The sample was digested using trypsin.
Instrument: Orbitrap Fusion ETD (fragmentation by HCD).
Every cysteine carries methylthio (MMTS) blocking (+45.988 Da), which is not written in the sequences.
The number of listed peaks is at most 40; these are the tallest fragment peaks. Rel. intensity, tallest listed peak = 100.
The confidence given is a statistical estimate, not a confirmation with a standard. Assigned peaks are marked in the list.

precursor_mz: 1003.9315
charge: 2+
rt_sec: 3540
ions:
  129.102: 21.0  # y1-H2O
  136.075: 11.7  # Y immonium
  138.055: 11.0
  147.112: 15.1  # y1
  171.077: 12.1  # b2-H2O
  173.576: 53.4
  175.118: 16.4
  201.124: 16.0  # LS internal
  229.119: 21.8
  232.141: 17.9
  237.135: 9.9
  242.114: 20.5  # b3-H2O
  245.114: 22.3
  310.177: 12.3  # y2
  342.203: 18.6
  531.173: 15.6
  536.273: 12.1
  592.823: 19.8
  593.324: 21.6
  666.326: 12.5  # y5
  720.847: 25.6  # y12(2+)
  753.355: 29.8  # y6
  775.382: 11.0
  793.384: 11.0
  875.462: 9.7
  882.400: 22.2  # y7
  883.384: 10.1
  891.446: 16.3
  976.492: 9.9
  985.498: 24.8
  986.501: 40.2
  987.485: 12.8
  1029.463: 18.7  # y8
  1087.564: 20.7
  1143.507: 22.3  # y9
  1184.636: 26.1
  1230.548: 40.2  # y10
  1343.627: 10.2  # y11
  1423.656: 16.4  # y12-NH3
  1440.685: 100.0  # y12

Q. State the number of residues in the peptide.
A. Number of residues: 18.

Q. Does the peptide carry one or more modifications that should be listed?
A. No modification to report.

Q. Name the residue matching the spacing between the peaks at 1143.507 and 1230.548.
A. The difference is 87.041, which corresponds to serine (S), residue mass 87.032.

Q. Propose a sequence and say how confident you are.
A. STACGTPLSNFESNQNYK, almost certain, 99%

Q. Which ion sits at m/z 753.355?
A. The peak at m/z 753.355 belongs to y6, i.e. the last 6 residues (SNQNYK), charge 1+.